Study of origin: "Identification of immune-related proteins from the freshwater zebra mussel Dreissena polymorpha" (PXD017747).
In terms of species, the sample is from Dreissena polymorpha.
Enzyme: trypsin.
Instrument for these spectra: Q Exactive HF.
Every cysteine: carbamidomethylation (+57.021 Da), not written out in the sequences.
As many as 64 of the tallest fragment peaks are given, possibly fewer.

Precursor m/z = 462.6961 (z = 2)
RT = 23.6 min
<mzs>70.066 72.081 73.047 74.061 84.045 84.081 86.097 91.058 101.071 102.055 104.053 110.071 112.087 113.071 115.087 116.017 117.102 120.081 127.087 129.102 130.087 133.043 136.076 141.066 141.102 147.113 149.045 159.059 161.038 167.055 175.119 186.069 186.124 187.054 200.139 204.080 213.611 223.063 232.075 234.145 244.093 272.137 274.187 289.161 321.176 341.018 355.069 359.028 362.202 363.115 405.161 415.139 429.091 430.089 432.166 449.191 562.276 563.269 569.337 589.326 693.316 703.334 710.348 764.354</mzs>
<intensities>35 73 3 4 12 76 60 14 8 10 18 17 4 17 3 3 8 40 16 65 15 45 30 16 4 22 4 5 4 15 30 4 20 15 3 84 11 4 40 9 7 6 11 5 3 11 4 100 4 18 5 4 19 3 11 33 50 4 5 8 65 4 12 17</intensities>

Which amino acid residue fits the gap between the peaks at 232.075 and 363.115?
The gap equals 131.040 and corresponds to methionine (M), which has a residue mass of 131.040.

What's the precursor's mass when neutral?
Neutral mass: 923.378 Da; formula: (m/z − 1.00728) × 2.

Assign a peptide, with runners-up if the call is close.
  CAMLCNR, 99%

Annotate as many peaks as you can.
imm L/I at 86.097, imm M at 104.053, imm R-NH3 at 112.087, a1 at 133.043, y1 at 175.119, a2 at 204.080, b2 at 232.075, y2-NH3 at 272.137, y2 at 289.161, b3 at 363.115, internal MLC at 405.161, y3-NH3 at 432.166, y3 at 449.191, y4 at 562.276, y5 at 693.316, y6 at 764.354

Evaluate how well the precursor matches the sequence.
The deviation from the calculated m/z of 462.6961 is +0.1 ppm.

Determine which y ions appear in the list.
y1, y2, y3, y4, y5 and y6.

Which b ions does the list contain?
b2 and b3.

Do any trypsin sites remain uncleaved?
None.